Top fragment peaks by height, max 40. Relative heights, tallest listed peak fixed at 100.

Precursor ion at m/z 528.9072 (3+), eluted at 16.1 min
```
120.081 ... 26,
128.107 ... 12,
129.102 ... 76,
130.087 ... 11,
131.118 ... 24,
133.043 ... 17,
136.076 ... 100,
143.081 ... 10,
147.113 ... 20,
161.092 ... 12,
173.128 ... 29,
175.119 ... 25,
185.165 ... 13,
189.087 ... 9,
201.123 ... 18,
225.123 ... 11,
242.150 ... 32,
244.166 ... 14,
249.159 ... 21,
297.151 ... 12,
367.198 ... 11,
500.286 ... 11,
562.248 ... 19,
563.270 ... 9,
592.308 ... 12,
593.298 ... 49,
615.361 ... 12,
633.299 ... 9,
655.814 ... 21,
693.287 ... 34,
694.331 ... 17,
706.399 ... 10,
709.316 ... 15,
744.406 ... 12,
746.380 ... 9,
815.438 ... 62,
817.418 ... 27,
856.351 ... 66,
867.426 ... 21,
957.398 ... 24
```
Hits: {"VKMDC(cam)QETPEGYK": "90%"}
Modified residues: carbamidomethylation on C5; Precursor error: +2.4 ppm; From protein: Filamin-B (FLNB, O75369); Residues: 2427-2439; Taxon: Homo sapiens; Observed mass: 1583.700 Da; Residues whose order the peaks leave open: V1-T8, P9-E10, G11-Y12
Explained peaks: 129.102: y1-H2O, 130.087: y1-NH3, 133.043: imm. C(cam), 136.076: imm. Y, 147.113: y1, 297.151: y5++, 367.198: y3, 593.298: y5
Apparently also in the isolation window: VTYMEEER/2 at m/z 528.74, with 175.119: y1, 201.123: b2, 562.248: y4, 693.287: y5, 856.351: y6, 957.398: y7

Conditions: Source organism: Homo sapiens. Sample conditions: strain: MDA-MB-231; material: cells; health: breast adenocarcinoma; medium: DMEM with 10% fetal bovine serum. Digested with trypsin. MS/MS on Orbitrap Exploris 240, fragmentation by HCD.